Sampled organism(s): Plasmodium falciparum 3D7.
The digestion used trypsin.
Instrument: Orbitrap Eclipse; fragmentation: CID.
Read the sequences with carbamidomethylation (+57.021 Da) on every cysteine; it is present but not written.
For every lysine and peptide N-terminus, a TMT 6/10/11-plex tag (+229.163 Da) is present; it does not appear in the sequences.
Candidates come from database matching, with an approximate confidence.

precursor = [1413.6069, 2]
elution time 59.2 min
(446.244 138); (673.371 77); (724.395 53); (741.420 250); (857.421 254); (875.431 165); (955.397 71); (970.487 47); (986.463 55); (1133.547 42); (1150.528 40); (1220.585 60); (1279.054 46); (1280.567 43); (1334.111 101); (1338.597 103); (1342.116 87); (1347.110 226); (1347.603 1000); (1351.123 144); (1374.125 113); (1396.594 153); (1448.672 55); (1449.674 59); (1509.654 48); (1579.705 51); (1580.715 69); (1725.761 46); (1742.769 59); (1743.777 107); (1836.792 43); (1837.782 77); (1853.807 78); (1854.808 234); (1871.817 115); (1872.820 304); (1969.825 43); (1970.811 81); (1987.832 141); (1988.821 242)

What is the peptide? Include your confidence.
TDINS(+79.97)DEYMNNSYNDNNHK
Reliability: 0.99

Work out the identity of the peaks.
- b(2), 446.244
- b(4), 673.371
- y(4)-NH3, 724.395
- y(4), 741.420
- b(6)-H3PO4, 857.421
- b(6), 955.397
- y(6), 970.487
- b(7)-H3PO4, 986.463
- y(7), 1133.547
- y(8), 1220.585
- b(9)-H3PO4, 1280.567
- y(10), 1448.672
- y(10) 13C, 1449.674
- y(11), 1579.705
- y(11) 13C, 1580.715
- y(12)-NH3, 1725.761
- y(12), 1742.769
- y(12) 13C, 1743.777
- y(13)-H2O, 1853.807
- y(13), 1871.817
- y(14)-NH3, 1969.825
- b(15)-H3PO4, 1987.832
- b(15)-H3PO4 13C, 1988.821

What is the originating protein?
Ribonuclease, putative (PF3D7_0615400, C6KSZ5), residues 1592 to 1610.

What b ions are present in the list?
b2, b4 and b6.